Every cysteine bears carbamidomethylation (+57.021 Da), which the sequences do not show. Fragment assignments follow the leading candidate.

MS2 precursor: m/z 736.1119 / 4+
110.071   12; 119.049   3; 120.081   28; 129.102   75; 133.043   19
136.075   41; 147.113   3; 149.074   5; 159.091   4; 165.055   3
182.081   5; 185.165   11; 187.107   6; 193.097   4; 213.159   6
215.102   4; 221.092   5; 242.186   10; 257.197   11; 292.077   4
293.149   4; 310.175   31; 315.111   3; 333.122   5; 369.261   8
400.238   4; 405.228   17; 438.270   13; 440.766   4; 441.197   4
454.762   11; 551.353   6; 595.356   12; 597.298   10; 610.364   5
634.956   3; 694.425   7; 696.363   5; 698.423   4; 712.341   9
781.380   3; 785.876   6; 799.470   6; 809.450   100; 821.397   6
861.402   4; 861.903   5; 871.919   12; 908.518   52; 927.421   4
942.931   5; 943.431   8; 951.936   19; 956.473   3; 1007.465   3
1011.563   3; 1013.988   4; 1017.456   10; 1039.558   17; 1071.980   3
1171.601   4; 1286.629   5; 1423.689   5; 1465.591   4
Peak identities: immonium H (110.071) | immonium F (120.081) | immonium C(cam) (133.043) | immonium Y (136.075) | y1 (182.081) | a2 (185.165) | int. VD-CO (187.107) | b2 (213.159) | int. VD (215.102) | int. LK (242.186) | int. KK (257.197) | int. MC (292.077) | y2-NH3 (293.149) | y2 (310.175) | int. CTA-H2O (315.111) | int. CTA (333.122) | b3 (369.261) | y6^2+ (400.238) | b7^2+ (405.228) | y3 (438.270) | int. PEVD (441.197) | b8^2+ (454.762) | y4 (551.353) | b5 (595.356) | y15^3+ (634.956) | b6 (694.425) | y5 (698.423) | y11^2+ (712.341) | y12^2+ (785.876) | y6 (799.470) | b7 (809.450) | y13^2+ (821.397) | y14^2+ (871.919) | b8 (908.518) | b16^2+ (942.931) | y15-NH3^2+ (943.431) | y15^2+ (951.936) | b17^2+ (1007.465) | a9 (1011.563) | y16^2+ (1017.456) | b9 (1039.558) | b18^2+ (1071.980) | y9 (1171.601) | y10 (1286.629) | y11 (1423.689)
Best candidate: LVRPEVDVMCTAFHDNEETFLKKY [confident, 99%]
Theoretical neutral mass: 2940.4150 Da
Precursor error: +1.2 ppm
Backbone bonds with an ion: 21 of 23
Protein match: Albumin (ALB, P02768)
Neutral mass: 2940.418 Da

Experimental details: The origin of the sample is Homo sapiens. Sample details: material: urine; clinical group: healthy; extract: protein fraction (ultrafiltration retentate, digested); fraction: fraction 7-9; method: LC-MS/MS, Q Exactive. Fragmentation = HCD.